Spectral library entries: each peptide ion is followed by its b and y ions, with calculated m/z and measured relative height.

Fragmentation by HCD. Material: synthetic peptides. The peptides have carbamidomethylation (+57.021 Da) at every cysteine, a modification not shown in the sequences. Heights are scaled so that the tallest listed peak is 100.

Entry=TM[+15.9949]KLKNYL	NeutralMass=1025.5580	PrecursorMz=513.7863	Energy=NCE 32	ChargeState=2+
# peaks
- 132.102 | 31 y1
- 249.090 | 64 b2
- 295.165 | 46 y2
- 325.697 | 3 y5(2+)
- 366.707 | 14 b6(2+)
- 377.185 | 15 b3
- 389.745 | 16 y6(2+)
- 409.208 | 9 y3
- 448.239 | 38 b7(2+)
- 463.262 | 28 y7(2+)
- 490.269 | 22 b4
- 537.303 | 40 y4
- 618.364 | 9 b5
- 650.387 | 52 y5
- 732.407 | 15 b6
- 778.482 | 100 y6
- 895.471 | 7 b7
- 925.518 | 6 y7
$$$$

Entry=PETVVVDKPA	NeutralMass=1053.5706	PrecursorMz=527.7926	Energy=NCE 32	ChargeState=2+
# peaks
- 187.108 | 100 y2
- 227.103 | 66 b2
- 315.203 | 11 y3
- 328.150 | 48 b3
- 427.219 | 30 b4
- 430.230 | 16 y4
- 526.287 | 20 b5
- 529.298 | 22 y5
- 625.356 | 9 b6
- 628.366 | 32 y6
- 727.435 | 9 y7
- 828.483 | 28 y8
- 957.525 | 12 y9
$$$$

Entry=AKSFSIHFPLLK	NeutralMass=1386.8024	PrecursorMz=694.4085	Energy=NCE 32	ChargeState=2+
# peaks
- 147.113 | 40 y1
- 200.139 | 47 b2
- 260.197 | 38 y2
- 287.171 | 17 b3
- 373.281 | 5 y3
- 377.734 | 4 y6(2+)
- 386.211 | 5 b7(2+)
- 434.240 | 6 b4
- 459.745 | 5 b8(2+)
- 470.334 | 100 y4
- 477.792 | 6 y8(2+)
- 508.272 | 6 b9(2+)
- 521.272 | 3 b5
- 551.326 | 10 y9(2+)
- 564.814 | 11 b10(2+)
- 594.842 | 25 y10(2+)
- 617.402 | 43 y5
- 621.356 | 4 b11(2+)
- 634.356 | 7 b6
- 658.890 | 13 y11(2+)
- 754.461 | 37 y6
- 771.415 | 13 b7
- 867.545 | 12 y7
- 918.483 | 26 b8
- 954.577 | 35 y8
- 1015.536 | 5 b9
- 1101.646 | 23 y9
- 1128.620 | 21 b10
- 1188.678 | 60 y10
- 1241.704 | 10 b11
$$$$

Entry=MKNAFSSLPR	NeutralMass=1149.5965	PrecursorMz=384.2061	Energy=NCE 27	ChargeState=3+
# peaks
- 136.589 | 1 y2(2+)
- 175.119 | 33 y1
- 236.648 | 3 y4(2+)
- 260.143 | 24 b2
- 272.172 | 88 y2
- 280.164 | 3 y5(2+)
- 374.186 | 3 b3
- 385.256 | 26 y3
- 445.223 | 10 b4
- 472.288 | 68 y4
- 510.285 | 12 y9(2+)
- 559.320 | 100 y5
- 592.291 | 4 b5
- 706.388 | 5 y6
- 777.425 | 4 y7
- 891.468 | 4 y8
$$$$

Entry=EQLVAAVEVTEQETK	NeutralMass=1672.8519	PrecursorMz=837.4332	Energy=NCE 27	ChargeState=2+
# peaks
- 248.160 | 5 y2
- 258.108 | 37 b2
- 371.193 | 40 b3
- 470.261 | 16 b4
- 505.262 | 7 y4
- 541.298 | 9 b5
- 612.335 | 16 b6
- 634.304 | 12 y5
- 711.404 | 9 b7
- 735.352 | 21 y6
- 834.420 | 19 y7
- 840.446 | 7 b8
- 963.463 | 53 y8
- 1062.531 | 49 y9
- 1133.568 | 60 y10
- 1204.606 | 100 y11
- 1303.674 | 28 y12
- 1416.758 | 16 y13
$$$$